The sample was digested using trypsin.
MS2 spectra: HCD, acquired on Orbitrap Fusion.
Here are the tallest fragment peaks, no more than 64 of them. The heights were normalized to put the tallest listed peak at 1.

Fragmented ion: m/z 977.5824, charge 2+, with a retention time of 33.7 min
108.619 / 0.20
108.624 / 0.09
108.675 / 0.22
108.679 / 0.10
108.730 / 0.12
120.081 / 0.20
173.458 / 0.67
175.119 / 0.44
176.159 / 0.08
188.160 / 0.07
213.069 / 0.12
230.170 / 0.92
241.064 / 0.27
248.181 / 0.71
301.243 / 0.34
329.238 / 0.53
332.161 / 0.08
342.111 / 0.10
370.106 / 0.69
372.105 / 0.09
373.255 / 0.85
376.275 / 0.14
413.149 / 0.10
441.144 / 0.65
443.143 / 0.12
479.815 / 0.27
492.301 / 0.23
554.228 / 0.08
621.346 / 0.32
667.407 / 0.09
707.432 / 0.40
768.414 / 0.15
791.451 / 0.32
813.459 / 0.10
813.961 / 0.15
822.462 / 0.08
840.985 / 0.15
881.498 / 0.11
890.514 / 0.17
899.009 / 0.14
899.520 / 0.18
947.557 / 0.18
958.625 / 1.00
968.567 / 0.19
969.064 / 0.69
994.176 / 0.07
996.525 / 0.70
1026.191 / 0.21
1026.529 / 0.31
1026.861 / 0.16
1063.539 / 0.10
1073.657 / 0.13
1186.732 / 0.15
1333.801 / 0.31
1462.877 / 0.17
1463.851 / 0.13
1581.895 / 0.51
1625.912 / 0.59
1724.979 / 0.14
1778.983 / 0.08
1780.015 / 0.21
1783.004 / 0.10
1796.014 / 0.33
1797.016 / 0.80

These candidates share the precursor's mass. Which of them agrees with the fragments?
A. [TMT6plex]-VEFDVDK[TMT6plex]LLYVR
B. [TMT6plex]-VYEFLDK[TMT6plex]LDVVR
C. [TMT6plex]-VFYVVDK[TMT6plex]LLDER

Answer: B ([TMT6plex]-VYEFLDK[TMT6plex]LDVVR). b and y ions matched to peaks: 7 for A, 20 for B and 6 for C.

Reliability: 90%
Annotation:
y(1): 175.119
y(3): 373.255
y(6): 958.625
y(6)^2: 479.815
y(7): 1073.657
y(8): 1186.732
y(9): 1333.801
y(9)^2: 667.407
y(11): 1625.912
y(11)^2: 813.459
b(1): 329.238
b(2): 492.301
b(3): 621.346
b(4): 768.414
b(5): 881.498
b(6): 996.525
b(9): 1581.895
b(9)^2: 791.451
b(10)^2: 840.985
b(11)^2: 890.514
a(1): 301.243
precursor-18^2: 968.567
precursor-17^2: 969.064
F immonium: 120.081
intact tag: 230.170
y(11)^2+i: 813.961